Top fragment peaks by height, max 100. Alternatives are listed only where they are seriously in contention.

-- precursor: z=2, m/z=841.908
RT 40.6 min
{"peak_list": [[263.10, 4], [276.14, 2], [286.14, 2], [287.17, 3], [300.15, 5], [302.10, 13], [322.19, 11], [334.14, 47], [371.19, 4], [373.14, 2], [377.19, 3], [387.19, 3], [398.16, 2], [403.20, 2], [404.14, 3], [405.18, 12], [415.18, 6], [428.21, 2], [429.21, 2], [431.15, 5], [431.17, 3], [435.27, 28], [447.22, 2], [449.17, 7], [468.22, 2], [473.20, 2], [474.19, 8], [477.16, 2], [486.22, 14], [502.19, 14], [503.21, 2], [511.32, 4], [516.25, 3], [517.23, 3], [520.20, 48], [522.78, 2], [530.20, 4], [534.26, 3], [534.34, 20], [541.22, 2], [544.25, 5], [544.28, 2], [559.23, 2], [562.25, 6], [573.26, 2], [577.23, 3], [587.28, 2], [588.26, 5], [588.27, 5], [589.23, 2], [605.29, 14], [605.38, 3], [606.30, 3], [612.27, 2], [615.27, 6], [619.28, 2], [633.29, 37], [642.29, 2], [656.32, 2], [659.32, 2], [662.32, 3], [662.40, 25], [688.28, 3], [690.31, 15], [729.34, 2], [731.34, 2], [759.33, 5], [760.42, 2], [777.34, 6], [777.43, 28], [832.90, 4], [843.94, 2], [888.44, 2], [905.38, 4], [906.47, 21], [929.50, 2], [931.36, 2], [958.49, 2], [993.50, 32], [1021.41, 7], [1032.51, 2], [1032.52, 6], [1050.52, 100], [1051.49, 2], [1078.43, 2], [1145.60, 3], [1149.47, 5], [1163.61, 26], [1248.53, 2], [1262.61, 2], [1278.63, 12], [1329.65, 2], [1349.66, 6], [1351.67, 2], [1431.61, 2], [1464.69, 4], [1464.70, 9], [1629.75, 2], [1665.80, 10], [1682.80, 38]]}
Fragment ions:
* 322.19 = y2 +FR
* 435.27 = y3 +L
* 534.34 = y4 +V
* 605.38 = y5 +A
* 662.40 = y6 +G
* 777.43 = y7 +D
* 906.47 = y8 +E
* 993.50 = y9 +S
* 1050.52 = y10 +G
* 1163.61 = y11 +L
* 1278.63 = y12 +D
* 1349.66 = y13 +A
* 1464.70 = y14 +D
* 334.14 = b3 +AFD
* 405.18 = b4 +A
* 520.20 = b5 +D
* 633.29 = b6 +L
* 690.31 = b7 +G
* 777.34 = b8 +S
* 1021.41 = b10 +ED
* 1078.43 = b11 +G
* 1149.47 = b12 +A
* 1248.53 = b13 +V
* 1032.51 = y10-H2O
* 1145.60 = y11-H2O
* 502.19 = b5-H2O
* 615.27 = b6-H2O
* 759.33 = b8-H2O
* 605.29 = a6
* 662.32 = a7
* 832.90 = precursor-H2O^2+
* 1682.80 = precursor
* 263.10 = internal FD
* 300.15 = internal ADL
* 302.10 = internal DAD
* 373.14 = internal EDGA
* 387.19 = internal LGSE
* 415.18 = internal DADL
* 449.17 = internal FDAD
Matches:
#1 AFDADLGSEDGAVLFR (confident)
Theoretical neutral mass: 1681.7948 Da | Matched intensity: 78% | Backbone bonds with an ion: 13 of 15 | From protein: Phosphoribosylformylglycinamidine synthase subunit PurQ (purQ, Q9A5F3) | Protein positions: 199-214 | Organism: Caulobacter vibrioides | Observed mass: 1681.801 Da

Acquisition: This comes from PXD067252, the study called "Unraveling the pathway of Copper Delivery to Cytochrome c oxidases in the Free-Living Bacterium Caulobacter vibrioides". The sample comes from Caulobacter vibrioides NA1000. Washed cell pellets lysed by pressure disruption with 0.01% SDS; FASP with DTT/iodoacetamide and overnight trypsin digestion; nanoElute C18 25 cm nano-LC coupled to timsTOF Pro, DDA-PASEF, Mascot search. The sample: strain: NA1000; material: whole cells. Enzyme: trypsin. Instrument for these spectra: timsTOF Pro.